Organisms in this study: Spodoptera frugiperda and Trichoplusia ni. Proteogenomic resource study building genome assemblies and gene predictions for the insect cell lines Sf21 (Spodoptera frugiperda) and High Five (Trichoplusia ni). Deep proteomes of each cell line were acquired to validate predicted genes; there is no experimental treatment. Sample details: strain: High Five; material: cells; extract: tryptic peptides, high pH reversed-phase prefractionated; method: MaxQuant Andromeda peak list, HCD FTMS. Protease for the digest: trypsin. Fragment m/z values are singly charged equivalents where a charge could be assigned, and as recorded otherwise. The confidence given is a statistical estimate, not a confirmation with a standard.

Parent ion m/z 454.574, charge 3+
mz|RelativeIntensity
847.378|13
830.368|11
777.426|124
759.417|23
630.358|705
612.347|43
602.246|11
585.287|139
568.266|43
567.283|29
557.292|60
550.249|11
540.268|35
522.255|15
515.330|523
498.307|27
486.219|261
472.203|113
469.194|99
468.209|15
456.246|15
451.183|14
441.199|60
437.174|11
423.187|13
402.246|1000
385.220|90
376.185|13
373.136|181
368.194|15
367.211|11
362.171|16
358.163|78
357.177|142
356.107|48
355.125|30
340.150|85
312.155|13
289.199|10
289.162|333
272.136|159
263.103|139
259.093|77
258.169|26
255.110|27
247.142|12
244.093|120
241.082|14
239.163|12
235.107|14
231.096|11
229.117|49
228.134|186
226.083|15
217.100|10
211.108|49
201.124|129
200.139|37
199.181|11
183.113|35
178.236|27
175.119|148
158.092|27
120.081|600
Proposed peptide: LNEEVFDIINR
Probability correct: 99%
Other candidates: -
Elemental formula: C60H96N16O20
Measured neutral mass: 1360.700 Da
Order not shown by the fragments: L1-N2
What each peak is: 120.081 F immonium | 158.092 y1-NH3 | 175.119 y1 | 200.139 a2 | 201.124 EV-CO internal | 211.108 b2-NH3 | 226.083 NE-H2O internal | 228.134 b2 | 229.117 EV internal | 231.096 EE-CO internal | 235.107 FD-CO internal | 241.082 EE-H2O internal | 244.093 NE internal | 247.142 VF internal | 258.169 y4++ | 259.093 EE internal | 263.103 FD internal | 272.136 y2-NH3 | 289.162 y2 | 340.150 b3-NH3 | 355.125 NEE-H2O internal | 357.177 b3 | 358.163 EEV internal | 362.171 VFD internal | 373.136 NEE internal | 376.185 EVF internal | 385.220 y3-NH3 | 402.246 y3 | 456.246 DIIN internal | 468.209 b4-H2O | 469.194 b4-NH3 | 472.203 NEEV internal | 486.219 b4 | 498.307 y4-NH3 | 515.330 y4 | 557.292 a5 | 567.283 b5-H2O | 568.266 b5-NH3 | 585.287 b5 | 612.347 y5-H2O | 630.358 y5 | 759.417 y6-H2O | 777.426 y6 | 847.378 b7